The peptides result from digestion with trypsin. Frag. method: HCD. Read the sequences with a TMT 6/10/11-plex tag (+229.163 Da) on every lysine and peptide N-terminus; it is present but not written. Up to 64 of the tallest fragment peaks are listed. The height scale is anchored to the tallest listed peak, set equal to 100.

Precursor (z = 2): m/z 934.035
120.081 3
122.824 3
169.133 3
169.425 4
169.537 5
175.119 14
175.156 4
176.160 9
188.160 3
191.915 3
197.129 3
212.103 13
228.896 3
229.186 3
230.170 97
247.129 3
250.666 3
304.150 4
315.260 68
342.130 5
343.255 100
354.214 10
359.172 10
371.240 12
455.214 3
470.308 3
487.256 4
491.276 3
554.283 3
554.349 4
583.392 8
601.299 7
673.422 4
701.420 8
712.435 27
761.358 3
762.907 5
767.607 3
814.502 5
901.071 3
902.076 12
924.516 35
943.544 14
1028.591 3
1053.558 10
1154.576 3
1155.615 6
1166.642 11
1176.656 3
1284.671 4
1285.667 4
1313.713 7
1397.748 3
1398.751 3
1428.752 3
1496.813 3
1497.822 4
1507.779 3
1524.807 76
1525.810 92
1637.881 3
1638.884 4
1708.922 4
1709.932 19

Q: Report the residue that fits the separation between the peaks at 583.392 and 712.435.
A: They sit 129.043 apart, and that matches glutamate (E) (residue mass 129.043).

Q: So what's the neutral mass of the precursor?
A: From (m/z − 1.00728) × 2 we get 1866.055 Da.

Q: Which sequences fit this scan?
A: IPNFLEPDEIVPVR
Chance of being right: 0.99
Alternatives: none found

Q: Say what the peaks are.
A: 175.119: y1; 371.240: y3; 470.308: y4; 583.392: y5; 712.435: y6; 924.516: y8; 1053.558: y9; 1166.642: y10; 1313.713: y11; 1524.807: y13; 762.907: y13(2+); 343.255: b1; 554.349: b3; 701.420: b4; 814.502: b5; 943.544: b6; 1155.615: b8; 1284.671: b9; 1397.748: b10; 1496.813: b11; 354.214: y3-NH3; 1507.779: y13-NH3; 315.260: a1; 673.422: a4; 169.133: internal-VP-CO; 197.129: internal-VP; 212.103: internal-PN; 342.130: internal-EPD; 359.172: internal-PNF; 455.214: internal-LEPD; 487.256: internal-FLEP; 554.283: internal-PDEIV; 601.299: internal-PNFLE; 120.081: imm(F); 230.170: intact tag; 1285.667: b9+i; 1398.751: b10+i; 1497.822: b11+i; 1525.810: y13+i

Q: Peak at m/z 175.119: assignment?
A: Assignment for m/z 175.119: y1, i.e. the last residue (R), charge 1+.

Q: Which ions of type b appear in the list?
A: b1, b3, b4, b5, b6, b8, b9, b10 and b11.